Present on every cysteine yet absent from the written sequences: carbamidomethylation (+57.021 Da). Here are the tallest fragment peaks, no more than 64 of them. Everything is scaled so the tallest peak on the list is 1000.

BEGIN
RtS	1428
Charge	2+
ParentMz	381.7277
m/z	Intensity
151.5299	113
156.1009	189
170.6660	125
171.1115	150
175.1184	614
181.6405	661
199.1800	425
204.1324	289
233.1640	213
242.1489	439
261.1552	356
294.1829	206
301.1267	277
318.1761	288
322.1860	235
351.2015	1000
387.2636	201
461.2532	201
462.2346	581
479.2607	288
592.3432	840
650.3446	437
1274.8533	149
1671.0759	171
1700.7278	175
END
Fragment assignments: 204.13 -> y2 +GK | 351.20 -> y3 +F | 479.26 -> y4 +Q | 592.34 -> y5 +L | 171.11 -> b2 +AV | 462.23 -> y4-17
Putative peptide: AVLQFGK
Certainty: 0.98
Molecular formula: C36H59N9O9
Species: Saccharomyces cerevisiae
Precursor neutral mass: 761.441 Da
Stretches of unproven order: A1-V2, G6-K7

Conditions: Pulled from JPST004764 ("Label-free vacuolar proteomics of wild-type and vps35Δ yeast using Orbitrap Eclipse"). Sample source (organism): Saccharomyces cerevisiae. Vacuole isolation from stationary-phase cells; digestion with the Preomics iST kit; label-free DDA on an Orbitrap Eclipse with FAIMS (-45/-65 V); Proteome Discoverer search against UniProt yeast, 1% FDR. Recorded for this sample: strain: BY4741; material: isolated vacuoles; genotype: wild type; time: stationary phase. Protease: trypsin. The fragmentation method was HCD, and the measurements were made on Orbitrap Eclipse.